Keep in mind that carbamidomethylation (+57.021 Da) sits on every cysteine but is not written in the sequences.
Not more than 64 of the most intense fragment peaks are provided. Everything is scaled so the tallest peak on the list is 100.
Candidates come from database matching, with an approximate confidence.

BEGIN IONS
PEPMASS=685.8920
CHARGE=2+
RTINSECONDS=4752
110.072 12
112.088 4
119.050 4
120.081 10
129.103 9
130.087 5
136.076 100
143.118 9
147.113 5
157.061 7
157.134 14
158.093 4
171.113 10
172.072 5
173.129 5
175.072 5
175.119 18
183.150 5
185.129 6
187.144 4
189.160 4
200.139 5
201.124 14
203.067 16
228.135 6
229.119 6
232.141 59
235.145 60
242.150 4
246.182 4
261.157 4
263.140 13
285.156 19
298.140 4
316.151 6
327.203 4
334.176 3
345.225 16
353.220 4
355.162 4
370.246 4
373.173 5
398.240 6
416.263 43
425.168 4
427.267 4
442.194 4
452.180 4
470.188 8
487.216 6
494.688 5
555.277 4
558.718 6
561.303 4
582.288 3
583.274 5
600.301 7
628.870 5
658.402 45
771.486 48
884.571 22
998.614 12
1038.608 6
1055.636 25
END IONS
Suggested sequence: SDLGNLLK(+114.04)ALGR
P(correct): 0.99
Competing matches: none close
Calculated mass: 1369.7678 Da
Intensity explained: 61%
Cleavages seen: 10 of 11
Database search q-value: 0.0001
Protein's organism: Homo sapiens
Observed mass: 1369.769 Da
Peak identities:
- 232.141: y2
- 771.486: y6
- 658.402: y5
- 416.263: y4
- 1055.636: y9
- 884.571: y7
- 285.156: int LGN
- 175.119: y1
- 345.225: y3
- 203.067: b2
- 201.124: int DL-CO
- 157.134: int AL-CO
- 998.614: y8
- 171.113: int LG
- 143.118: int LG-CO
- 470.188: b5-NH3
- 600.301: b6
- 398.240: int LGNL
- 487.216: b5
- 229.119: int DL
- 1038.608: y9-NH3
- 228.135: int NL
- 316.151: b3
- 185.129: int AL
- 373.173: b4
- 583.274: b6-NH3
- 172.072: int GN
- 175.072: a2
- 200.139: int NL-CO
- 242.150: int ALG
- 355.162: b4-H2O
- 298.140: b3-H2O
- 158.093: y1-NH3
- 427.267: int LK(+114.04)A
- 112.088: Imm-R-NH3
- 582.288: b6-H2O

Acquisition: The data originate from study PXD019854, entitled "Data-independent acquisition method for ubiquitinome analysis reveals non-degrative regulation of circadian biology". The origin of the sample is Homo sapiens. The sample: strain: U2OS; material: cells; treatment: MG132 (proteasome inhibitor); dose: 10 µM; time: 4 h; medium: DMEM with 10% fetal bovine serum; extract: diGly (K-ε-GG) antibody enrichment; fraction: pool P1. Cleaved with trypsin. Note that the data were acquired on Q Exactive with HCD fragmentation.